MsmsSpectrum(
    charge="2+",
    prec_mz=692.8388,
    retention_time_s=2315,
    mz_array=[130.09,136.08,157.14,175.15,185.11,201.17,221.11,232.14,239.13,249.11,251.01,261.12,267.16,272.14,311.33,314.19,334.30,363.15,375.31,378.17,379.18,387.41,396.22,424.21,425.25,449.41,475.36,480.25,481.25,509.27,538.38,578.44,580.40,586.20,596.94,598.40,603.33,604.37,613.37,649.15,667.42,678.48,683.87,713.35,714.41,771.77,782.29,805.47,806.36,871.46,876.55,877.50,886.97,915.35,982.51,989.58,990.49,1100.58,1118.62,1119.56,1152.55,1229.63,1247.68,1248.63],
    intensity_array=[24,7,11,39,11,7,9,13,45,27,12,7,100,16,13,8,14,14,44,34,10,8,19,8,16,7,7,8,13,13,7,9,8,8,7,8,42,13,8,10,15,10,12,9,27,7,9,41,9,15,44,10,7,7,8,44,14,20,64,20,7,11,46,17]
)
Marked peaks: y1 = 175.15; y3 = 375.31; y5 = 603.33; y7 = 805.47; y8 = 876.55; y9 = 989.58; y10 = 1118.62; y11 = 1247.68; b2 = 267.16; b3 = 396.22; b4 = 509.27; b5 = 580.40; b6 = 667.42; b6^2 = 334.30; b7 = 782.29; y1-18 = 157.14; y10-18 = 1100.58; y11-18 = 1229.63; b2-18 = 249.11; b3-18 = 378.17; a2 = 239.13; a4 = 481.25; a9 = 982.51; precursor-18^2 = 683.87; b3-18 M+1 = 379.18; y5 M+1 = 604.37; y7 M+1 = 806.36; y9 M+1 = 990.49; y10 M+1 = 1119.56; y11 M+1 = 1248.63
Match: HEELASDIDLSR
Estimated probability: 0.99
Mods: none | Elemental formula: C57H93N17O23 | Precursor error: +0.0 ppm | Bonds covered: 9 of 11 | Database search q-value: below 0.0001 | Measured neutral mass: 1383.663 Da | Residues whose order the peaks leave open: I8-D9, L10-S11

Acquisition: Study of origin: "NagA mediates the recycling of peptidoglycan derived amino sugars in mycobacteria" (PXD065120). Sample: Mycolicibacterium smegmatis. Sample details: material: whole cells; medium: Middlebrook 7H9; time: mid-exponential phase (OD600 0.8); genotype: wild type. Digestion protease: trypsin. MS/MS acquired on Orbitrap Fusion. The fragment scans are low resolution (about ±0.5 m/z).